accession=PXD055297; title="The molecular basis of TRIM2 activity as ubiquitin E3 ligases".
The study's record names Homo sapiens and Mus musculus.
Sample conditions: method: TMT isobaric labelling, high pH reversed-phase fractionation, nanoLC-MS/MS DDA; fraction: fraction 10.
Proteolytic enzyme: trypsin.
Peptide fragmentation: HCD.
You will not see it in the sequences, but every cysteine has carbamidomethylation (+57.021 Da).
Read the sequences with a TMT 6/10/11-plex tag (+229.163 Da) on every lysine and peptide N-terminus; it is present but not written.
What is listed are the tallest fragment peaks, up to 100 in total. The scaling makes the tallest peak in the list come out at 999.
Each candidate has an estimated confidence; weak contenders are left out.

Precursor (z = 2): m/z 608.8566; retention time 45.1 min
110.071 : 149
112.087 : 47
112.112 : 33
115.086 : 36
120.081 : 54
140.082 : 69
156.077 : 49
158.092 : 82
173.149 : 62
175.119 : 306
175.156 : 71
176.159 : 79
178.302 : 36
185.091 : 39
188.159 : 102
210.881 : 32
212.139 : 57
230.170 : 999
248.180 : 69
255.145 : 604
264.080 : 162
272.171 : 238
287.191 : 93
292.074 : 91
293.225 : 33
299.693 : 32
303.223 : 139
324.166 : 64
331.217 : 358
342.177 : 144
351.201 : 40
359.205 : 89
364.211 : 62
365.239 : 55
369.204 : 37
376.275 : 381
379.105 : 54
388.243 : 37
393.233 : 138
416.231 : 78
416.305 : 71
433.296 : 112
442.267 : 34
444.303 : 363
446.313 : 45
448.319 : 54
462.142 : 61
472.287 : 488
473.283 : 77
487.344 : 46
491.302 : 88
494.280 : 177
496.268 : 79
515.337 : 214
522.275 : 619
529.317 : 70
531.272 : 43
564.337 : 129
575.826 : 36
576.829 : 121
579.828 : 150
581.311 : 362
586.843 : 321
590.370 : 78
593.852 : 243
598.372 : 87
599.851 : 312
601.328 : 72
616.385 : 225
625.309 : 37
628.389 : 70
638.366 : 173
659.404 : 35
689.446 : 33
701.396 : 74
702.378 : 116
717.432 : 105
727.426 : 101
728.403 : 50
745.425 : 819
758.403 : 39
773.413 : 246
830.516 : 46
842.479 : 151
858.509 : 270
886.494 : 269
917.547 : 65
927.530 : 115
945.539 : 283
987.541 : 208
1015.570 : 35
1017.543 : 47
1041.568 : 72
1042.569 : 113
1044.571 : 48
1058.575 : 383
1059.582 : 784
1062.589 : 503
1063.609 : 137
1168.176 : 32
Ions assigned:
mz,ion
175.12,y1
272.17,y2
359.21,y3
472.29,y4
601.33,y5
702.38,y6
773.41,y7
886.49,y8
331.22,b1
444.30,b2
515.34,b3
616.39,b4
745.43,b5
858.51,b6
945.54,b7
158.09,y1-NH3
255.15,y2-NH3
342.18,y3-NH3
598.37,b4-H2O
727.43,b5-H2O
927.53,b7-H2O
303.22,a1
416.31,a2
487.34,a3
717.43,a5
830.52,a6
917.55,a7
599.85,prec-H2O++
112.09,immonium R-NH3
230.17,intact tag
Proposed peptide: TLATELSPR [confident]
PTMs: only the fixed ones | Molecular formula: C50[13C]4H94N13[15N]O17 | Explained intensity: 47% | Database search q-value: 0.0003 | Source protein: HEAT repeat-containing protein 1 (Heatr1, G3X9B1) | Location: 1811-1819 | Protein's organism: Mus musculus | Neutral mass: 1215.699 Da | Order not shown by the fragments: none